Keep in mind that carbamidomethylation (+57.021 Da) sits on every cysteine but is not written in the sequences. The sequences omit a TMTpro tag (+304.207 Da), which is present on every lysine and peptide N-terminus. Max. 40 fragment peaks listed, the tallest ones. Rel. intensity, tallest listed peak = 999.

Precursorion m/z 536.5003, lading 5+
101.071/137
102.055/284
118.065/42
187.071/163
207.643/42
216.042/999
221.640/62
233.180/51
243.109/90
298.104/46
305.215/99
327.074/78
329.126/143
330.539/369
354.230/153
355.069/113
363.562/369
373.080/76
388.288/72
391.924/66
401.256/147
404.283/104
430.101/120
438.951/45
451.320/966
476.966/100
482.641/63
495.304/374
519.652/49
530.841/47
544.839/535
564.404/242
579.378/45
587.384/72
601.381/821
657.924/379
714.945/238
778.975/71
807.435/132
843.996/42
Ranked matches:
* HKDVIINQEGEY(ph)IK [99%]
Modified residues: phosphorylation on Y12
Formula: C99[13C]21H196N23[15N]6O36P
Calculated mass: 2677.4662 Da
Share of listed intensity explained: 87%
Backbone bonds with an ion: 10 of 13
Protein's organism: Homo sapiens
Precursor neutral mass: 2677.465 Da
Stretches of unproven order: K2-D3, E9-E11
Explained peaks: 101.071 immonium Q; 102.055 immonium E; 187.071 int EG; 216.042 immonium Y(ph); 221.640 b1²⁺; 243.109 int NQ; 305.215 whole tag; 330.539 b3³⁺; 355.069 int EY(ph)-H2O; 363.562 b4³⁺; 373.080 int EY(ph); 401.256 b5³⁺; 430.101 int GEY(ph); 438.951 b6³⁺; 451.320 y1; 476.966 b7³⁺; 495.304 b3²⁺; 519.652 b8³⁺; 544.839 b4²⁺; 564.404 y2; 601.381 b5²⁺; 657.924 b6²⁺; 714.945 b7²⁺; 778.975 b8²⁺; 807.435 y3

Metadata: In terms of species, the sample is from Homo sapiens. Experimental condition: material: cultured cancer cells; medium: RPMI-1640 with 10% FBS; extract: phosphotyrosine peptide immunoprecipitation then Fe-NTA enrichment. The peptides result from digestion with trypsin. Fragment spectra were generated by HCD and measured on Orbitrap Exploris 480.